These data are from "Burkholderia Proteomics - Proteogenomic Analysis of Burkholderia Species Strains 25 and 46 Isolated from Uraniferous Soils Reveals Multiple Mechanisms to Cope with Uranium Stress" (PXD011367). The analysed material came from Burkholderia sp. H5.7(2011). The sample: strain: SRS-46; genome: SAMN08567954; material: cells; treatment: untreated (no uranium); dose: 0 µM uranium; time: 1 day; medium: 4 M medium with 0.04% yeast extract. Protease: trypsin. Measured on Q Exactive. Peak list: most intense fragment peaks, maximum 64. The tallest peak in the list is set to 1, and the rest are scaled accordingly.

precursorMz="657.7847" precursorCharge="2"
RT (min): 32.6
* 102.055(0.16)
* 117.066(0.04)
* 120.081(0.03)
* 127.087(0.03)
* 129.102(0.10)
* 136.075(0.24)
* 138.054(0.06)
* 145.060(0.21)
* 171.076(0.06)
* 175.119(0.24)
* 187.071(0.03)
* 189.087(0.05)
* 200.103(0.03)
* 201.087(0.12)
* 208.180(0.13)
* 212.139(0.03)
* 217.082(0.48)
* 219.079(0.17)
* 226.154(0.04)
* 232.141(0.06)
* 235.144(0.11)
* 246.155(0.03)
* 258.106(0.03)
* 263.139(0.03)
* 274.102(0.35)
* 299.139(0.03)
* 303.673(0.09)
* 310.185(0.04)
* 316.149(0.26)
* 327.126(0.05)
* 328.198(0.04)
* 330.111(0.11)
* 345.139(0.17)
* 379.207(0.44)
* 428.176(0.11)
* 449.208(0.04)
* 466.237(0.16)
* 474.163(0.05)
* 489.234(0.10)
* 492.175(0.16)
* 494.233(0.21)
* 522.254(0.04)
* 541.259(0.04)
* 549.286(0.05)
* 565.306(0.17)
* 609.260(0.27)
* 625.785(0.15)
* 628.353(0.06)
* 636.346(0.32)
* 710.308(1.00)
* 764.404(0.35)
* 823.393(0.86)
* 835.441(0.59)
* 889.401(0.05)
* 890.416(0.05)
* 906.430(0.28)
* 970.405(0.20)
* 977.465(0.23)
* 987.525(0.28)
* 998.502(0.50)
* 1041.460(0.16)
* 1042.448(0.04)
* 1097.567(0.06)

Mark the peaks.
y1 +R (175.119), y2 +G (232.141), y3 +F (379.207), y4 +D (494.233), y5 +D (609.260), y6 +T (710.308), y7 +I (823.393), y9 +AM[+15.9949] (1041.460), b2 +SG (145.060), b3 +E (274.102), b4 +A (345.139), b5 +M[+15.9949] (492.175), y8-CH4SO (906.430), y9-CH4SO (977.465), b4-H2O (327.126), b5-CH4SO (428.176), b5-H2O (474.163), b6-CH4SO (541.259), a2 (117.066), p-CH4SO(2+) (625.785), internal GE (187.071), internal EA (201.087), internal AM[+15.9949] (219.079), internal GEA (258.106), immonium E (102.055), immonium F (120.081)

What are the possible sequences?
SGEAM[+15.9949]ITDDFGR - 99%
Looks chimeric with: TDVYAQAVYQR [z=2] - b2 (217.082), b3 (316.149), y3 (466.237), y4 (565.306), y5 (636.346), y6 (764.404), y7 (835.441), y8 (998.502), y9 (1097.567)